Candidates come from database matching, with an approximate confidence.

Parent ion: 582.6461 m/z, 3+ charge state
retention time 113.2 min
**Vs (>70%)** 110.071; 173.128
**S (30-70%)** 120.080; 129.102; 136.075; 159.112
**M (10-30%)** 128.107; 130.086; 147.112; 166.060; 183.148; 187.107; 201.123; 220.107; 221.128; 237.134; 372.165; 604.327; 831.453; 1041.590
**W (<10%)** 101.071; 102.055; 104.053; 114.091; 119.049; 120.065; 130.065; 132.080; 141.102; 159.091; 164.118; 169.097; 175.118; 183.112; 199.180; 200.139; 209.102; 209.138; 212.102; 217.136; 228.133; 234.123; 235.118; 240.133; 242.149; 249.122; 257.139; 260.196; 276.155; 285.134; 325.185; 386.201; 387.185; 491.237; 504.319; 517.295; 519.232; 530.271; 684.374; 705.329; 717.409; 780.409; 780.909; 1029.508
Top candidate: SVYAHFPINISLQEK (secure, 99%)
Mods: none; Precursor error: +0.9 ppm; Protein: Large ribosomal subunit protein uL6 (Bma-rpl-9, A0A1U7F457); Order taken from the database: S1-V2, Y3-F6, P7-I8, L12-Q13
Interpreted peaks: y1 = 147.112 | y2 = 276.155 | y4 = 517.295 | y5 = 604.327 | y6 = 717.409 | y7 = 831.453 | y9 = 1041.590 | y13(2+) = 780.409 | b2 = 187.107 | b6 = 705.329 | b9 = 1029.508 | y1-18 = 129.102 | y1-17 = 130.086 | y2-17(2+) = 130.065 | y3-18 = 386.201 | y3-17 = 387.185 | b2-18 = 169.097 | a2 = 159.112 | int(IS-28) = 173.128 | int(IS-18) = 183.112 | int(IN-28) = 200.139 | int(IS) = 201.123 | int(AH) = 209.102 | int(IN) = 228.133 | int(LQ) = 242.149 | int(HF-28) = 257.139 | int(HF) = 285.134 | int(PIN) = 325.185 | int(YAH) = 372.165 | int(YAHF) = 519.232 | immonium Q = 101.071 | immonium E = 102.055 | immonium H = 110.071 | immonium F = 120.080 | immonium Y = 136.075 | y13(2+) isotope = 780.909

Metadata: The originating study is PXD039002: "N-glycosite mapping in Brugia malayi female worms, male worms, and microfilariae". Source organism: Brugia malayi. Sample conditions: material: microfilariae; time: microfilariae; treatment: PNGase F deglycosylation in 18O water; extract: total tryptic peptides (no enrichment). Proteolysis was carried out with trypsin. Spectra were acquired by HCD fragmentation; the instrument was Q Exactive.